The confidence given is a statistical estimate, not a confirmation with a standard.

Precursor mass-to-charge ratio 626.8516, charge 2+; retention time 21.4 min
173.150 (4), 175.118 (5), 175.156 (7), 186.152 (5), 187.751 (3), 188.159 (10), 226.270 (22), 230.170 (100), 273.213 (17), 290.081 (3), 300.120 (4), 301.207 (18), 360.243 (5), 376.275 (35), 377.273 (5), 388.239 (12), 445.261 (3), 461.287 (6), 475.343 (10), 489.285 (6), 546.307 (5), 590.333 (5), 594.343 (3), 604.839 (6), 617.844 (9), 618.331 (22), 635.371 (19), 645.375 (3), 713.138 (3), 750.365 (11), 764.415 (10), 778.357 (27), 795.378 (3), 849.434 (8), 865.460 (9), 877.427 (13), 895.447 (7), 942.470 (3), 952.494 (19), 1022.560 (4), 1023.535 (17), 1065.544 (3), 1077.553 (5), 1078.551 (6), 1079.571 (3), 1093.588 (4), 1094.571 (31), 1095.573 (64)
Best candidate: [+229.1629]-ASTEC[+57.0215]VK[+229.1629]
Estimated confidence: firm
Competing matches: none found
Calculated monoisotopic mass: 1251.6899 Da
Share of listed intensity explained: 60%
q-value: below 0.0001
Measured neutral mass: 1251.689 Da
Peak assignments:
173.150 4 ?
175.118 5 ?
175.156 7 ?
186.152 5 ?
187.751 3 ?
188.159 10 ?
226.270 22 ?
230.170 100 tag ion
273.213 17 a1
290.081 3 ?
300.120 4 ?
301.207 18 b1
360.243 5 a2
376.275 35 y1
377.273 5 ?
388.239 12 b2
445.261 3 ?
461.287 6 a3
475.343 10 y2
489.285 6 b3
546.307 5 ?
590.333 5 a4
594.343 3 ?
604.839 6 ?
617.844 9 precursor-H2O++
618.331 22 b4
635.371 19 y3
645.375 3 ?
713.138 3 ?
750.365 11 a5
764.415 10 y4
778.357 27 b5
795.378 3 ?
849.434 8 a6
865.460 9 y5
877.427 13 b6
895.447 7 ?
942.470 3 ?
952.494 19 y6
1022.560 4 ?
1023.535 17 ?
1065.544 3 ?
1077.553 5 ?
1078.551 6 ?
1079.571 3 ?
1093.588 4 ?
1094.571 31 ?
1095.573 64 ?

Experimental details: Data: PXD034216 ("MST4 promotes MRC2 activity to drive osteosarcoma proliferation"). Material from Homo sapiens was analysed. Recorded for this sample: strain: SaOS-2; material: osteosarcoma cells; tmt mix: MST4 overexpression and empty vector control, three replicates each. The protease used was trypsin. The instrument was Orbitrap Fusion, and the fragmentation method was HCD.